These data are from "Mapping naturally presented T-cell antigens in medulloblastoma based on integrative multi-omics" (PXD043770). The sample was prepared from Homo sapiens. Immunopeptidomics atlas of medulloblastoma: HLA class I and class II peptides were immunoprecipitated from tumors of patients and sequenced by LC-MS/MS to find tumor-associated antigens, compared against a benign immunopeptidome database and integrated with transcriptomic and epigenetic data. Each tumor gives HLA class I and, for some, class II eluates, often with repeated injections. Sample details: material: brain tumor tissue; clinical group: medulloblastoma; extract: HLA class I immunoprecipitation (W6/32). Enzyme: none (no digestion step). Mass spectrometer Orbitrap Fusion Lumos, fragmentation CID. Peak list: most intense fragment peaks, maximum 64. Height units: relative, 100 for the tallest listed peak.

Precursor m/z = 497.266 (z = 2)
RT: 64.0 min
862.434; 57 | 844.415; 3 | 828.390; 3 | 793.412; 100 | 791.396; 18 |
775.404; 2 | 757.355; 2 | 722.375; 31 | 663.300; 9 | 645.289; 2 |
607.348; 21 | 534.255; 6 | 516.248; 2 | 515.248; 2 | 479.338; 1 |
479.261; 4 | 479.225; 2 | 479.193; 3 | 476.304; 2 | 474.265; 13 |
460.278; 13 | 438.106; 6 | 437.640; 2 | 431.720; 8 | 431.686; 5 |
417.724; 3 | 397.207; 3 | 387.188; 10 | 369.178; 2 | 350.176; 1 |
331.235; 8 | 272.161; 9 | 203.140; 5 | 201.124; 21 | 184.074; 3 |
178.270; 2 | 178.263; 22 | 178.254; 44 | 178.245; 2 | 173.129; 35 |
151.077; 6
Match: SLADFEKAL
Certainty: 99%
PTMs: none | Formula: C45H72N10O15 | Calculated mass: 992.5179 Da | Bond coverage: 7 of 8 | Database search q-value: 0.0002 | Species: Homo sapiens | Observed mass: 992.517 Da
Fragment assignments: {"203.140": "y2", "331.235": "y3", "460.278": "y4", "607.348": "y5", "722.375": "y6", "793.412": "y7", "397.207": "y7^2", "201.124": "b2", "272.161": "b3", "387.188": "b4", "534.255": "b5", "663.300": "b6", "791.396": "b7", "862.434": "b8", "431.720": "b8^2", "775.404": "y7-18", "369.178": "b4-18", "516.248": "b5-18", "645.289": "b6-18", "844.415": "b8-18", "173.129": "a2"}